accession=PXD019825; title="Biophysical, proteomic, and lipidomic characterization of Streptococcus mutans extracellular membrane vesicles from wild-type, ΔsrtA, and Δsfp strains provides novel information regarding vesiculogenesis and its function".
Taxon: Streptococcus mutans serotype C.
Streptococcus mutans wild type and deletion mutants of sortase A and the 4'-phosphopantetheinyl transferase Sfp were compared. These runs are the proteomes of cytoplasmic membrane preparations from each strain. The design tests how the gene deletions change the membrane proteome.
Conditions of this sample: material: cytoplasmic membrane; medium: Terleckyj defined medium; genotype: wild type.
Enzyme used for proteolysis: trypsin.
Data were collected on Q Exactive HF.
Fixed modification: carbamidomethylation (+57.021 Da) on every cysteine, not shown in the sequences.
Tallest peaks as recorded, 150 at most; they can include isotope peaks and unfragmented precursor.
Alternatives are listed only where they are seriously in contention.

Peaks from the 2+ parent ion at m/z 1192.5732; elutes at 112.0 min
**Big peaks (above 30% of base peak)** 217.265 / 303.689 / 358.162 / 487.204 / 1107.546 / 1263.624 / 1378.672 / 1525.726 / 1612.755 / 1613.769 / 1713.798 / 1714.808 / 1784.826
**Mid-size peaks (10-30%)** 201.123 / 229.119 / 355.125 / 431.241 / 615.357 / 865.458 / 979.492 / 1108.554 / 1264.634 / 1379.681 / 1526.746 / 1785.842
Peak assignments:
201.123,a2
229.119,b2
358.162,b3
431.241,y4
487.204,b4
615.357,y6
865.458,y8
979.492,y9
1107.546,y10
1108.554,y10 iso1
1263.624,y12
1264.634,y12 iso1
1378.672,y13
1379.681,y13 iso1
1525.726,y14
1612.755,y15
1613.769,y15 iso1
1713.798,y16
1714.808,y16 iso1
1784.826,y17
1785.842,y17 iso1
Peptide matches:
- DLEEIATSFDGVQNSYALQAGR 99%
Monoisotopic mass: 2383.1292 Da; Precursor error: +1.1 ppm; Bond coverage: 14 of 21; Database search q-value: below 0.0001; Protein match: Ribonuclease Y (rny, Q8DVK7); Position in protein: 462-483; Protein's organism: Streptococcus mutans; Residues whose order the peaks leave open: D1-L2, G11-V12, S15-Y16, A17-L18, Q19-R22